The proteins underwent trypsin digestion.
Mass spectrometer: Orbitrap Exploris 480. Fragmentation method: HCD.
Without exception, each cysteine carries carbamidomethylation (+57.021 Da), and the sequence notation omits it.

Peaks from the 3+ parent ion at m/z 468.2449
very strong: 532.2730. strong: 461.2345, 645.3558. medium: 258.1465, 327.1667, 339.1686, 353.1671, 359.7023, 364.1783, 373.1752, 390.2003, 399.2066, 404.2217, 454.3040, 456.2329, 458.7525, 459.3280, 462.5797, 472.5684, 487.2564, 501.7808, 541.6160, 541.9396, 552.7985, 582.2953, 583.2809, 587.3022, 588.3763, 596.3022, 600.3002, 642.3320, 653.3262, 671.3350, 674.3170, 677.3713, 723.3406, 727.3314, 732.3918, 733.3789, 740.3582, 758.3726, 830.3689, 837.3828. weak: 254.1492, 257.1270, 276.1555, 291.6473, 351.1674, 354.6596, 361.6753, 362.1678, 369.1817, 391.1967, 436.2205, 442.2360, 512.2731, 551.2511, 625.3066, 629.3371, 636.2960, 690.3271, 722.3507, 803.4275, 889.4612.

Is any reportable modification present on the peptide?
Modifications to report: none.

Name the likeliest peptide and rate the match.
EKEVNASIAANEK (prob. 99%)

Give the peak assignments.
{"y5": 532.27, "y6": 645.36, "y4": 461.23, "b7-H2O": 740.36, "y7": 732.39, "b7": 758.37, "y3": 390.20, "b6-H2O++": 327.17, "b2": 258.15, "y3-NH3": 373.18, "b5-NH3": 583.28, "b6": 671.34, "b6-H2O": 653.33, "b5": 600.30, "b5-H2O": 582.30, "AAN internal": 257.13, "y2": 276.16, "b3-H2O": 369.18, "y8": 803.43, "b5-H2O++": 291.65}

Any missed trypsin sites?
Yes; the enzyme missed 1, after K2.

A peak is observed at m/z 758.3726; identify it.
The peak at m/z 758.3726 belongs to b7, i.e. the first 7 residues (EKEVNAS), charge 1+.